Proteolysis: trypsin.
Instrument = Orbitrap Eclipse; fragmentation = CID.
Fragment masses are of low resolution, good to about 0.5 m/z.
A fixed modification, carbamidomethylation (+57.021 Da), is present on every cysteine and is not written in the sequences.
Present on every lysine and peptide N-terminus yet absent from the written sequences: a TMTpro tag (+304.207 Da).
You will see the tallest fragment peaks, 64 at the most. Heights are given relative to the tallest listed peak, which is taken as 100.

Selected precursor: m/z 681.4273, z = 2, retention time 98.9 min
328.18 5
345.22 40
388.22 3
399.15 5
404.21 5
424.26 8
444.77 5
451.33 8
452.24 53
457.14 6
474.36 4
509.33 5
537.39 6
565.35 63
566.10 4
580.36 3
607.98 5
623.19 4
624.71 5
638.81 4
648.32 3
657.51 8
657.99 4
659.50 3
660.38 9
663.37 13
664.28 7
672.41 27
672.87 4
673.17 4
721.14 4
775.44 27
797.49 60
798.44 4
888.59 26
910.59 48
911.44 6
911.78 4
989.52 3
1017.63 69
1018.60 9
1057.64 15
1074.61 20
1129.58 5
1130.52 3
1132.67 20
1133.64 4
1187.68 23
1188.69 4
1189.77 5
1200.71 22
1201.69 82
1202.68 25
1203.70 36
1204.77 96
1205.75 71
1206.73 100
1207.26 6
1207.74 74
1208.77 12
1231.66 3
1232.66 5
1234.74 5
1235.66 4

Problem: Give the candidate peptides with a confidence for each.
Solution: FLPLIEGIR
Confidence: 0.99

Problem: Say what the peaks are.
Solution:
328.18 y(3)-NH3
345.22 y(3)
424.26 a(1)
452.24 b(1)
457.14 y(4)-NH3
474.36 y(4)
537.39 a(2)
565.35 b(2)
672.41 precursor-H2O(2+)
775.44 b(4)
797.49 y(7)
798.44 y(7) isotope
888.59 b(5)
910.59 y(8)
911.44 y(8) isotope
1017.63 b(6)
1018.60 b(6) isotope
1057.64 b(7)-NH3
1074.61 b(7)
1187.68 b(8)
1188.69 b(8) isotope

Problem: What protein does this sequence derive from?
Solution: Polyphosphate glucokinase (KY5_5180, A0A291QF66), residues 214 to 222.

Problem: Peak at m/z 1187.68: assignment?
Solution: Peak at m/z 1187.68, assigned b(8): the first 8 residues (FLPLIEGI), charge 1+.

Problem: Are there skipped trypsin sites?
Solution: No, none.